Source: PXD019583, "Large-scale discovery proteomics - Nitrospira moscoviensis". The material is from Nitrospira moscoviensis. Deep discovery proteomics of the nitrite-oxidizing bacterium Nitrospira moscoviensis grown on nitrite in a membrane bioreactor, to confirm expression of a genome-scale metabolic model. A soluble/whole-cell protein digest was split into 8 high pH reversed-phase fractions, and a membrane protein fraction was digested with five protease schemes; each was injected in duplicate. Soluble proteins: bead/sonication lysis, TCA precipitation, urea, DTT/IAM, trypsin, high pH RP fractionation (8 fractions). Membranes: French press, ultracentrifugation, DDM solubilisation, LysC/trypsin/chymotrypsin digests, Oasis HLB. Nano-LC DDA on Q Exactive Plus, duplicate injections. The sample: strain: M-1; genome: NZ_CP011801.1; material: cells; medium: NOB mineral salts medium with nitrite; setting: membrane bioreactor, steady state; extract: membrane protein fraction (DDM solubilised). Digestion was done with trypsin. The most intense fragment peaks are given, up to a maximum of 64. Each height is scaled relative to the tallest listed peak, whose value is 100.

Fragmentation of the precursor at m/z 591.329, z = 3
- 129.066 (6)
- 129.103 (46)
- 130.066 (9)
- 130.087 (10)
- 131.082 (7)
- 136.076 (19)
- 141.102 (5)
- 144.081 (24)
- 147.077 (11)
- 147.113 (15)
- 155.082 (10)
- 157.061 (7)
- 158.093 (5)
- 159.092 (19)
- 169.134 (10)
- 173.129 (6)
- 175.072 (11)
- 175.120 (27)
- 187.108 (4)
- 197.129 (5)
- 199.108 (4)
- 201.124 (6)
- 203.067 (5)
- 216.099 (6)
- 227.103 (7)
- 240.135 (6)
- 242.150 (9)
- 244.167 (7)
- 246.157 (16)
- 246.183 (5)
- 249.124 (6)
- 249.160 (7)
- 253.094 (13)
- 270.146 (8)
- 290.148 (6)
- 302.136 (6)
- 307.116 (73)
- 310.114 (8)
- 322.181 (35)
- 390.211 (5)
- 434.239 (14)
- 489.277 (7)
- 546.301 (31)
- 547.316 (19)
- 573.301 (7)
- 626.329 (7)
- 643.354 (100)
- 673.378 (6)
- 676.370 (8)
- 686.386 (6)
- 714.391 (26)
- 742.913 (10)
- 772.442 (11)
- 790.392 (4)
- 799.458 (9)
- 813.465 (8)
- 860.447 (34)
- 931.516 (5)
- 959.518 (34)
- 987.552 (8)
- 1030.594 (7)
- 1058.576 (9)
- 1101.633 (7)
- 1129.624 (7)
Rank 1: SSLSSRIEVVAPGVNTR (99%)
Elemental formula: C74H130N24O26 | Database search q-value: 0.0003 | Protein match: ATP synthase subunit alpha (atpA, A0A0K2G725) | Residues: 123-139 | Species: Nitrospira moscoviensis | Observed mass: 1770.965 Da | Residues the ladder does not order: S4-E8, N15-T16
What each peak is:
  147.077 a2
  155.082 int. PG
  157.061 b2-H2O
  158.093 y1-NH3
  173.129 int. SL-CO
  175.072 b2
  175.120 y1
  201.124 int. SL
  216.099 int. NT
  270.146 b3-H2O
  322.181 y6++
  390.211 y3
  489.277 y4
  546.301 y5
  626.329 y6-NH3
  643.354 y6
  714.391 y7
  742.913 y14++
  799.458 y15++
  813.465 y8
  860.447 b8
  959.518 b9
  1101.633 a11
  1129.624 b11